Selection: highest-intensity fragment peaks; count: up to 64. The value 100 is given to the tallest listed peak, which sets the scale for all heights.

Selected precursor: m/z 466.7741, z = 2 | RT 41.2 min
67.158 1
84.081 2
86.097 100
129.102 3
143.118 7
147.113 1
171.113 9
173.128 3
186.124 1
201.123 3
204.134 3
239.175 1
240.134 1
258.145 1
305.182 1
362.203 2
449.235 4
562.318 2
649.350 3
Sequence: LGLSLSGTGK
Est. probability: 0.50
Other candidates: LGISLSGTGK, probability 0.50
Measured neutral mass: 931.534 Da
Assigned peaks (first sequence):
* 86.097 = L/I immonium
* 171.113 = b2
* 143.118 = a2
* 449.235 = y5
* 173.128 = int. LS-CO
* 204.134 = y2
* 649.350 = y7
* 201.123 = int. LS
* 129.102 = y1-H2O
* 562.318 = y6
* 84.081 = K-NH3 immonium
* 362.203 = y4
* 240.134 = int. GLS-H2O
* 258.145 = int. GLS
* 147.113 = y1
* 186.124 = y2-H2O
* 305.182 = y3

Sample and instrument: Sample species: Priestia megaterium NBRC 15308 = ATCC 14581. The sample: strain: NBRC 15308 (ATCC 14581). Digestion of the proteins employed trypsin. MS/MS acquired on Q Exactive.